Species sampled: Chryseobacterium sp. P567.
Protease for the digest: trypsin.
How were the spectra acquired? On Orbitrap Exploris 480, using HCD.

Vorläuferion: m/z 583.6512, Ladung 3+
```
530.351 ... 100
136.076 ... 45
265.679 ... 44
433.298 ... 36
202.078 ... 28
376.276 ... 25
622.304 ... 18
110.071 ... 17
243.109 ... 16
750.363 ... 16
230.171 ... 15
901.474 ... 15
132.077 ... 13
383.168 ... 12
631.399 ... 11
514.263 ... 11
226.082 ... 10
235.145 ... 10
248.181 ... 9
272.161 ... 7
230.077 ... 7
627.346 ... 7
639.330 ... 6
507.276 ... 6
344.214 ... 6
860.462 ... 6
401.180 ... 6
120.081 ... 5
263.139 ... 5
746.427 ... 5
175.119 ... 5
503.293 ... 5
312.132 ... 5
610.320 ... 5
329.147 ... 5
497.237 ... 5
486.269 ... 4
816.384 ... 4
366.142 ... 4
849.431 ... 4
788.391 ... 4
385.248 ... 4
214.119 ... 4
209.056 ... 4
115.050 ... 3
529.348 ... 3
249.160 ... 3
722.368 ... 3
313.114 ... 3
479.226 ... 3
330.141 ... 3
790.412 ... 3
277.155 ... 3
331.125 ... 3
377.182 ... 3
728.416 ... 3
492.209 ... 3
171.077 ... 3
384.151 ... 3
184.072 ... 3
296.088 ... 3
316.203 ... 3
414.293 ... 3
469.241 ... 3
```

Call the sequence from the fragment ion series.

Precursor (3+) at m/z 583.6512: neutral mass 1747.932 Da.

From a start of water plus a proton (19.018), the y ions read from the C-terminal end:
y1 376.276: +357.258 = K(+229.16)
y2 433.298: +57.022 = G
y3 530.351: +97.053 = P
y4 631.399: +101.048 = T
y5 746.427: +115.028 = D
y6 860.462: +114.035 = N
Final y -> MH+: 888.48 = an unresolved gap

We read the b series from the N-terminus, starting from a proton (1.007):
b2 243.109: +242.102 = tentatively N + Q, order unknown
b3 330.141: +87.032 = S
b4 401.180: +71.039 = A
b5 514.263: +113.083 = L/I
b6 627.346: +113.083 = L/I
b7 790.412: +163.066 = Y

From b 790.412, y 860.462 and the neutral mass: 99.07 = V

Result: <242.102>SALLYVNDTPGK(+229.16), incomplete where a mass is shown. Any L could be I.

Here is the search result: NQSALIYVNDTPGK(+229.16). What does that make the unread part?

242.102 Da is NQ, whose residues add up to 242.102.
Its calculated mass is 1747.931 Da, and the precursor gives 1747.932.

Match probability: 0.99
Explained peaks: immonium Y (136.08), internal VN (214.12), b2-NH3 (226.08), internal ND (230.08), cleaved tag (230.17), internal YV-CO (235.15), b2 (243.11), internal IY-CO (249.16), internal YV (263.14), y3²⁺ (265.68), internal SAL (272.16), internal IY (277.16), b3-H2O (312.13), b3-NH3 (313.11), y4²⁺ (316.20), internal VND (329.15), b3 (330.14), internal NDT (331.13), y1 (376.28), internal YVN (377.18), b4-H2O (383.17), b4-NH3 (384.15), internal SALI (385.25), b4 (401.18), y2 (433.30), a5 (486.27), internal YVND (492.21), b5-NH3 (497.24), b5 (514.26), y3 (530.35), b6-NH3 (610.32), b6 (627.35), y4 (631.40), y5-H2O (728.42), y5 (746.43), b7 (790.41), y6 (860.46)